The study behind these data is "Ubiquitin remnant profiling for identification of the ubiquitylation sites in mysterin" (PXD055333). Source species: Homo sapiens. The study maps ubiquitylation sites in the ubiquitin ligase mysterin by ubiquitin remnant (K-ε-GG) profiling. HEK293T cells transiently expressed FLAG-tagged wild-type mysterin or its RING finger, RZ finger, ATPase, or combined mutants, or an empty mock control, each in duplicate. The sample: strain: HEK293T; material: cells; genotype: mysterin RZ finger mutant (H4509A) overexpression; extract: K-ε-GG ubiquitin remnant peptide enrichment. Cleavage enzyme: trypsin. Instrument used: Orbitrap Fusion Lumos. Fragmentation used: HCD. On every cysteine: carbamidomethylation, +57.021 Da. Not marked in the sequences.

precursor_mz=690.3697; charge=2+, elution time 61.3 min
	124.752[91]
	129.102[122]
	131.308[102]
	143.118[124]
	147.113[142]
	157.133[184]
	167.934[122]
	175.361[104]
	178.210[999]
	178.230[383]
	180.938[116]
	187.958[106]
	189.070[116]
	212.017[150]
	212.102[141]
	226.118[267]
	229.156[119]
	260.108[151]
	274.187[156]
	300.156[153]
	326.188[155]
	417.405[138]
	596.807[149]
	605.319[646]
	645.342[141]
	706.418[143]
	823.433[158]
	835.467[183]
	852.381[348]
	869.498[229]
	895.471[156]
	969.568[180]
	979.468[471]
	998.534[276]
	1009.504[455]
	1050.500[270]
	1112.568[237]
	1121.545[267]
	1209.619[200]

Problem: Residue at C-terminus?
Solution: K = lysine.

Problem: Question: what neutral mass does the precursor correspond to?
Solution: Computed: 1378.725 Da. Method: (m/z − 1.00728) × 2.

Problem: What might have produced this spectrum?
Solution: GIPNYEFK(+114.04)LGK [0.98]

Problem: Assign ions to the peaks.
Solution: 605.319 y9²⁺, 998.534 y7, 1112.568 y8, 1209.619 y9, 835.467 y6, 596.807 y9-NH3²⁺, 706.418 y5, 147.113 y1, 143.118 a2, 129.102 y1-H2O
Apparently also in the isolation window: GMAAAGNYAWVNR (2+, m/z 690.83): 189.070 b2, 260.108 b3, 645.342 y5, 979.468 y8, 1121.545 y10